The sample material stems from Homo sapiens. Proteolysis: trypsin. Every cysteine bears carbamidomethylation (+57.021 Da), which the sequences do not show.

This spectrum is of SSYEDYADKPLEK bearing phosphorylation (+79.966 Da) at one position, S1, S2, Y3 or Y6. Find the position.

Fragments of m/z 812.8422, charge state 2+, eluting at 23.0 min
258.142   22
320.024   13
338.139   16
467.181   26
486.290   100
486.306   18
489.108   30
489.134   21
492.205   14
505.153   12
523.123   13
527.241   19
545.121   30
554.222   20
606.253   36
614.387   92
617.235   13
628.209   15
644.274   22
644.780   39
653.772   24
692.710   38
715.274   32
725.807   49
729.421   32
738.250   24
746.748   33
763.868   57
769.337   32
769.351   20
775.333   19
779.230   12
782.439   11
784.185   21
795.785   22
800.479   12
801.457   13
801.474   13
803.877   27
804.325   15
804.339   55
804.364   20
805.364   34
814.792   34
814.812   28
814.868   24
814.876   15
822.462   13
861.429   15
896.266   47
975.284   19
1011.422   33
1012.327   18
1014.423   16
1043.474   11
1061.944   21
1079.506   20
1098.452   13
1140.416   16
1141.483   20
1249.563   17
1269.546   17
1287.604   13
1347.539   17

The modified residue is Y6: SSYEDY(ph)ADKPLEK. Take b3 at 338.139, b4 at 467.181 and y10++ at 644.274: this evidence fits Y6 and not Y3. Ion evidence (b4 at 467.181, y10++ at 644.274 and y11++ at 725.807) fits Y6, not S2. Compatible with b4 at 467.181, y11++ at 725.807 and y12++ at 769.337: Y6. Not compatible: S1.

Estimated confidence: 0.99
Interpreted peaks: y4 (486.290) | y5 (614.387) | precursor-H3PO4++ (763.868) | y11++ (725.807) | b7 (896.266) | y6 (729.421) | y12++ (769.337) | b4 (467.181) | y2-H2O (258.142) | y10++ (644.274) | y9-NH3 (1141.483) | y10-H2O (1269.546) | b3 (338.139) | precursor-NH3++ (804.325) | y7-H2O (782.439) | y8 (1043.474)